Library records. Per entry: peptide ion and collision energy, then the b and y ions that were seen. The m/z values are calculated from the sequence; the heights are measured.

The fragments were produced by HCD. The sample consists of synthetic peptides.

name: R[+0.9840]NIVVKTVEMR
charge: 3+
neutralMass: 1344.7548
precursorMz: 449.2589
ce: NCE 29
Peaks
- 175.119 10% = y1
- 267.639 2% = y4²⁺
- 272.135 4% = b2
- 306.159 38% = y2
- 382.210 51% = y6²⁺
- 385.219 4% = b3
- 431.744 61% = y7²⁺
- 435.202 49% = y3
- 481.279 84% = y8²⁺
- 484.288 1% = b4
- 534.270 34% = y4
- 537.821 58% = y9²⁺
- 586.329 11% = b10²⁺
- 594.842 35% = y10²⁺
- 635.318 100% = y5
- 763.413 48% = y6
- 862.482 30% = y7
- 961.550 8% = y8
END

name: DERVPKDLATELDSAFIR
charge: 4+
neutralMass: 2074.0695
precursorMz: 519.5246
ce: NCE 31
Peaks
- 175.119 20% = y1
- 218.139 8% = y3²⁺
- 245.077 4% = b2
- 253.658 1% = y4²⁺
- 288.203 26% = y2
- 297.174 4% = y5²⁺
- 401.178 10% = b3
- 420.714 6% = b7²⁺
- 435.271 100% = y3
- 477.256 9% = b8²⁺
- 500.246 40% = b4
- 506.309 48% = y4
- 512.775 14% = b9²⁺
- 561.793 2% = y10²⁺
- 563.299 13% = b10²⁺
- 593.341 79% = y5
- 597.299 8% = b5
- 627.820 50% = b11²⁺
- 675.849 6% = y12²⁺
- 684.362 12% = b12²⁺
- 708.367 76% = y6
- 725.394 7% = b6
- 741.875 24% = b13²⁺
- 785.391 3% = b14²⁺
- 821.452 11% = y7
- 840.421 7% = b7
- 953.505 5% = b8
- 1024.542 4% = b9
END

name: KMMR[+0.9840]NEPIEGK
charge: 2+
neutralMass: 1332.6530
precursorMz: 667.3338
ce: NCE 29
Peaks
- 147.113 14% = y1
- 204.134 100% = y2
- 260.143 13% = b2
- 333.177 47% = y3
- 391.183 15% = b3
- 396.181 2% = b6²⁺
- 444.707 6% = b7²⁺
- 446.261 5% = y4
- 537.766 4% = y9²⁺
- 543.314 75% = y5
- 548.268 1% = b4
- 603.286 2% = y10²⁺
- 662.311 2% = b5
- 672.356 15% = y6
- 786.399 94% = y7
- 791.354 24% = b6
- 888.407 1% = b7
- 943.484 7% = y8
- 1001.491 20% = b8
- 1074.525 21% = y9
- 1130.533 25% = b9
- 1187.555 5% = b10
- 1205.565 21% = y10
END

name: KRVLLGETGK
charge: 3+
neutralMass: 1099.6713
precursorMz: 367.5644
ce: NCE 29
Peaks
- 147.113 17% = y1
- 192.640 1% = b3²⁺
- 204.134 35% = y2
- 249.182 7% = b4²⁺
- 285.203 5% = b2
- 302.669 2% = y6²⁺
- 305.182 60% = y3
- 305.724 4% = b5²⁺
- 384.272 5% = b3
- 434.225 9% = y4
- 449.279 1% = b8²⁺
- 477.790 1% = b9²⁺
- 486.795 10% = y9²⁺
- 491.246 100% = y5
- 497.356 25% = b4
- 604.330 23% = y6
- 610.440 5% = b5
- 667.461 6% = b6
- 796.504 5% = b7
END

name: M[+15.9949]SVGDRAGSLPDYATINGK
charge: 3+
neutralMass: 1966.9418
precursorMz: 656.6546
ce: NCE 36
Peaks
- 147.113 23% = y1
- 204.134 55% = y2
- 235.075 44% = b2
- 318.177 100% = y3
- 334.143 24% = b3
- 395.679 4% = b8²⁺
- 431.261 35% = y4
- 439.195 14% = b9²⁺
- 441.222 3% = y8²⁺
- 489.748 49% = y9²⁺
- 532.309 68% = y5
- 603.346 62% = y6
- 731.886 3% = y14²⁺
- 766.409 71% = y7
- 790.351 3% = b8
- 817.910 24% = y16²⁺
- 867.444 15% = y17²⁺
- 877.383 58% = b9
- 881.436 60% = y8
- 910.961 8% = y18²⁺
- 978.489 78% = y9
- 990.467 51% = b10
- 1202.547 11% = b12
END

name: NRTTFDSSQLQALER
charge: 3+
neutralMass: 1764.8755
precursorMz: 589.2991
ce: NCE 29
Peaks
- 175.119 14% = y1
- 271.151 3% = b2
- 304.162 16% = y2
- 365.216 7% = y6²⁺
- 368.175 8% = b6²⁺
- 411.691 13% = b7²⁺
- 417.246 23% = y3
- 473.247 12% = b4
- 488.283 68% = y4
- 519.236 9% = b9²⁺
- 575.778 7% = b10²⁺
- 616.341 100% = y5
- 620.315 18% = b5
- 675.326 3% = b12²⁺
- 729.425 74% = y6
- 735.342 46% = b6
- 822.374 26% = b7
- 857.484 19% = y7
- 909.406 16% = b8
- 944.516 10% = y8
- 1031.548 5% = y9
- 1037.465 46% = b9
- 1150.549 8% = b10
END

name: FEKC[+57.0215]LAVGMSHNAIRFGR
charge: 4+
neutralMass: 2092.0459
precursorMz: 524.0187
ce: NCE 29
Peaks
- 277.118 4% = b2
- 324.182 2% = y8³⁺
- 339.668 2% = b5²⁺
- 353.193 4% = y9³⁺
- 375.186 6% = b6²⁺
- 396.873 3% = y10³⁺
- 415.880 13% = y11³⁺
- 417.241 4% = y7²⁺
- 448.903 10% = y12³⁺
- 472.582 2% = y13³⁺
- 485.770 8% = y8²⁺
- 529.286 23% = y9²⁺
- 563.621 4% = y15³⁺
- 565.244 3% = b4
- 594.806 15% = y10²⁺
- 606.319 15% = y16³⁺
- 623.317 100% = y11²⁺
- 649.333 4% = y17³⁺
- 672.851 35% = y12²⁺
- 678.328 5% = b5
- 708.370 10% = y13²⁺
- 749.365 17% = b6
- 764.912 2% = y14²⁺
- 844.927 5% = y15²⁺
- 848.433 2% = b7
- 905.455 3% = b8
END

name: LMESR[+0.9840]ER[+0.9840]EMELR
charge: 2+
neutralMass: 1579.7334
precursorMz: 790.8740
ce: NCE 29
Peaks
- 175.119 36% = y1
- 245.132 100% = b2
- 288.203 63% = y2
- 374.174 56% = b3
- 417.246 38% = y3
- 461.206 21% = b4
- 548.286 62% = y4
- 618.292 4% = b5
- 677.329 100% = y5
- 834.414 42% = y6
- 963.456 87% = y7
- 1207.574 30% = y9
- 1336.616 19% = y10
END

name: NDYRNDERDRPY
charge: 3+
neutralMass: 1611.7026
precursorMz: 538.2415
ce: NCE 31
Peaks
- 230.077 1% = b2
- 279.134 6% = y2
- 353.685 5% = y5²⁺
- 418.206 100% = y6²⁺
- 435.235 2% = y3
- 475.720 3% = y7²⁺
- 532.231 5% = b8²⁺
- 532.741 4% = y8²⁺
- 549.242 14% = b4
- 589.745 2% = b9²⁺
- 667.795 1% = b10²⁺
- 778.311 23% = b6
END

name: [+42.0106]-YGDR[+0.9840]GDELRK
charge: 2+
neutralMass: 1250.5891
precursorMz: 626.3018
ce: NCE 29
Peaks
- 147.113 8% = y1
- 263.103 13% = b2
- 303.214 4% = y2
- 359.198 3% = y6²⁺
- 378.130 11% = b3
- 416.298 13% = y3
- 437.741 28% = y7²⁺
- 495.254 12% = y8²⁺
- 523.765 41% = y9²⁺
- 545.341 21% = y4
- 660.367 11% = y5
- 717.389 100% = y6
- 874.474 9% = y7
- 989.501 3% = y8
- 1046.522 10% = y9
END

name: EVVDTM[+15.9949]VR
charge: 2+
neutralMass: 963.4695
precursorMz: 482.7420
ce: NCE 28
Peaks
- 175.119 14% = y1
- 229.118 26% = b2
- 274.187 7% = y2
- 368.687 13% = y6²⁺
- 421.223 8% = y3
- 522.270 47% = y4
- 637.297 100% = y5
- 736.366 80% = y6
END

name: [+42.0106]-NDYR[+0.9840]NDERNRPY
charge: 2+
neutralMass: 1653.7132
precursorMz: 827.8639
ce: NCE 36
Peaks
- 272.088 71% = b2
- 279.134 70% = y2
- 417.714 100% = y6²⁺
- 435.151 22% = b3
- 435.235 9% = y3
- 532.249 42% = y8²⁺
- 549.278 17% = y4
- 692.324 42% = y10²⁺
- 705.379 9% = y5
- 834.422 29% = y6
- 949.449 7% = y7
- 1220.493 6% = b9
END